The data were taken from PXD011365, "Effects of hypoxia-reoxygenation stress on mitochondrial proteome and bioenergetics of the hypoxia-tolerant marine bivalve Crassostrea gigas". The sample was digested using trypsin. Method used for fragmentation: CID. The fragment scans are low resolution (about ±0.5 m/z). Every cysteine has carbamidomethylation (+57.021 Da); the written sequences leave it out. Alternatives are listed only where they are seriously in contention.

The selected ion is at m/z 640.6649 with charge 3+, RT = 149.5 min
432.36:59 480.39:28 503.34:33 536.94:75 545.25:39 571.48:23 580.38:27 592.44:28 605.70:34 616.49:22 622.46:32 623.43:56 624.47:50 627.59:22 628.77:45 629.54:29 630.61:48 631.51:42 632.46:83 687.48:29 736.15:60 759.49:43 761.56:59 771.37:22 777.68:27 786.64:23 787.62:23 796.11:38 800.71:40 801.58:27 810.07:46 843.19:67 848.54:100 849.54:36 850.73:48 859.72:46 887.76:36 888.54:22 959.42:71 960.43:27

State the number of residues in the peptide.
The peptide is 18 residues long.

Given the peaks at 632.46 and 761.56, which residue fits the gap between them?
They sit 129.10 apart, and that matches glutamate (E) (residue mass 129.04).

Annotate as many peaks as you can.
432.36,y_4
480.39,b_9(2+)
536.94,b_10(2+)
545.25,y_5
571.48,b_11-18(2+)
580.38,b_11(2+)
632.46,y_6
759.49,b_7 or y_14(2+)
761.56,y_7
786.64,b_15-18(2+)
810.07,y_15(2+)
848.54,y_8
849.54,y_8+i
859.72,y_16(2+)
887.76,b_17(2+)
959.42,b_9
960.43,b_9+i

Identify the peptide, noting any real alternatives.
1. SDVTNLEEALSESITIAK	high

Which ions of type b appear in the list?
b9, b10, b11 and b17.

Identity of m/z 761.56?
The peak at m/z 761.56 belongs to y_7, i.e. the last 7 residues (ESITIAK), charge 1+.